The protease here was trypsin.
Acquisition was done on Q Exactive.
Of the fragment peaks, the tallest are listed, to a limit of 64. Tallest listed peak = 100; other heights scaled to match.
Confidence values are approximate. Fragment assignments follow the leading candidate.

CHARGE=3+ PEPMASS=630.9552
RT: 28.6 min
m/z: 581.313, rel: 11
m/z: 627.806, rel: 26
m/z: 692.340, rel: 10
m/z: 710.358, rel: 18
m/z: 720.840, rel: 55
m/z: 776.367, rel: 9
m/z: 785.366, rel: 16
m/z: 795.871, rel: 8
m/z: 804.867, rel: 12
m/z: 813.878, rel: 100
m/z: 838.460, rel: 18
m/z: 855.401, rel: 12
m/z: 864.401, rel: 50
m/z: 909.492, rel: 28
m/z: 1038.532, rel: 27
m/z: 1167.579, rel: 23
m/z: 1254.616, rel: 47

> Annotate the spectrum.
y5: 581.313
y11++: 627.806
y12++: 692.340
y6: 710.358
y13++: 720.840
y14-H2O++: 776.367
y14++: 785.366
y15-H2O++: 804.867
y15++: 813.878
y7: 838.460
y16-H2O++: 855.401
y16++: 864.401
y8: 909.492
y9: 1038.532
y10: 1167.579
y11: 1254.616

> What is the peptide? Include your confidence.
YTGEGESEEAKEGMFVK (prob. 0.99)

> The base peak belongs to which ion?
m/z 813.878 = y15++; the last 15 residues (GEGESEEAKEGMFVK), charge 2+.